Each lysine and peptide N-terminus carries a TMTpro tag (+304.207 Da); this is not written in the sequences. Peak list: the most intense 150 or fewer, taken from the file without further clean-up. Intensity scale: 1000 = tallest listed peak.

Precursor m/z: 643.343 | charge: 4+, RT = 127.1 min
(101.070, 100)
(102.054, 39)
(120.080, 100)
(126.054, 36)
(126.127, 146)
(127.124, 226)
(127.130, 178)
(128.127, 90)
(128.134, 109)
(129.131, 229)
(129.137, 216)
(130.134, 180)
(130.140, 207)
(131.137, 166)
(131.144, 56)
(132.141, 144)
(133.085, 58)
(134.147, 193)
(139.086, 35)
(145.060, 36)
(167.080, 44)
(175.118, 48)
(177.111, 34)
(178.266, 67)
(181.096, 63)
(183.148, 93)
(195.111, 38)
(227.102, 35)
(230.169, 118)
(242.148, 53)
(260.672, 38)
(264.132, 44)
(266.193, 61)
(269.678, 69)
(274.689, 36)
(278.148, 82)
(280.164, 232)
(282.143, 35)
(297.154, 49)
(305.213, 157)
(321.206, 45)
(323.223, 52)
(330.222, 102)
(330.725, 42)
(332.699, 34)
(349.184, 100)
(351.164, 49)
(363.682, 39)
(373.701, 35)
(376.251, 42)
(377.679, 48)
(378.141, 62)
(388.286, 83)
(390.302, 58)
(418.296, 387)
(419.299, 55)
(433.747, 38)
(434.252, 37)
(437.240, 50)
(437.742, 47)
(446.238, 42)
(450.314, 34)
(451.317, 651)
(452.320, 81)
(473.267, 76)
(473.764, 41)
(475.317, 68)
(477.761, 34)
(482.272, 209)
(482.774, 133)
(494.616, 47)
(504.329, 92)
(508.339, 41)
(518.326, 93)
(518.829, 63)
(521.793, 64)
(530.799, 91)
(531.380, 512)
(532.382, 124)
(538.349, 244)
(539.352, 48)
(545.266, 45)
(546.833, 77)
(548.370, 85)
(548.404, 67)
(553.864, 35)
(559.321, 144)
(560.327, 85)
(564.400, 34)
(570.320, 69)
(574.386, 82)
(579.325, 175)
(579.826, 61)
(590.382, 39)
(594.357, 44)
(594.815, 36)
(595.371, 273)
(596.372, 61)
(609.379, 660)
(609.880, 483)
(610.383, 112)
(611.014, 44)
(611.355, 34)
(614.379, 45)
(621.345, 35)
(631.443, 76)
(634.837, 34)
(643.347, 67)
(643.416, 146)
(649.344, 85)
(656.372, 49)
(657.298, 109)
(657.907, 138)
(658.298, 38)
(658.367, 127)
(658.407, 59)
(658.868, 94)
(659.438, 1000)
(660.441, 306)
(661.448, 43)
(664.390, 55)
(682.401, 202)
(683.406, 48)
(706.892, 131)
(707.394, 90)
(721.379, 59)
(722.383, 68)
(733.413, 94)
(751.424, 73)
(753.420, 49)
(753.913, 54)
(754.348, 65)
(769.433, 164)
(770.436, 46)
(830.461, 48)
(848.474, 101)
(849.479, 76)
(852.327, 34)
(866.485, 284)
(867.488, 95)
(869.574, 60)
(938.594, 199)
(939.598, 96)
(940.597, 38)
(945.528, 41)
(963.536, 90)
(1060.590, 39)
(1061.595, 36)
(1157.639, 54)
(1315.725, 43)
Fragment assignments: {"101.07": "Imm-Q", "126.13": "tag reporter", "127.12": "tag reporter", "127.13": "tag reporter", "128.13": "tag reporter", "128.13": "tag reporter", "129.13": "tag reporter", "129.14": "tag reporter", "130.13": "tag reporter", "130.14": "tag reporter", "131.14": "tag reporter", "131.14": "tag reporter", "132.14": "tag reporter", "134.15": "tag reporter", "145.06": "internal-SG", "195.11": "internal-PP", "242.15": "internal-LQ", "260.67": "y2-H2O++", "264.13": "internal-PPS-H2O", "269.68": "y2++", "282.14": "internal-PPS", "305.21": "intact tag", "332.70": "y4-H2O++", "378.14": "internal-PLS[Phospho]", "390.30": "a1", "418.30": "b1", "419.30": "b1 M+1", "433.75": "y6++", "434.25": "y6++ M+1", "451.32": "y1", "452.32": "y1 M+1", "473.27": "y7-H2O++", "473.76": "y7-H2O++ M+1", "482.27": "y7++", "482.77": "y7++ M+1", "521.79": "y8-H2O++", "530.80": "y8++", "531.38": "b2", "532.38": "b2 M+1", "538.35": "y2", "539.35": "y2 M+1", "570.32": "y9-H2O++", "579.33": "y9++", "579.83": "y9++ M+1", "595.37": "y3", "596.37": "y3 M+1", "631.44": "a3", "659.44": "b3", "660.44": "b3 M+1", "661.45": "b3 M+2", "664.39": "y4-H2O", "682.40": "y4", "683.41": "y4 M+1", "751.42": "y5-H2O", "769.43": "y5", "770.44": "y5 M+1", "848.47": "y6-H2O", "849.48": "y6-H2O M+1", "866.49": "y6", "867.49": "y6 M+1", "869.57": "b5", "938.59": "b6-H3PO4", "939.60": "b6-H3PO4 M+1", "940.60": "b6-H3PO4 M+2", "945.53": "y7-H2O", "963.54": "y7", "1060.59": "y8", "1061.60": "y8 M+1", "1157.64": "y9", "1315.73": "b9-H3PO4"}
Rank 1: LLQPLS[Phospho]PVT[Phospho]PPPPSSGSK - 0.98
Modified residues: phosphorylation on S6 and phosphorylation on T9 | Molecular formula: C98[13C]14H188N22[15N]4O37P2 | Theoretical neutral mass: 2569.3455 Da | Cleavages seen: 13 of 17 | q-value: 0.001 | Precursor neutral mass: 2569.343 Da | Residues the ladder does not order: P4-L5, S6-T9

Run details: Sample conditions: fraction: 5. The peptides come from proteins digested with trypsin. The fragments were produced by HCD.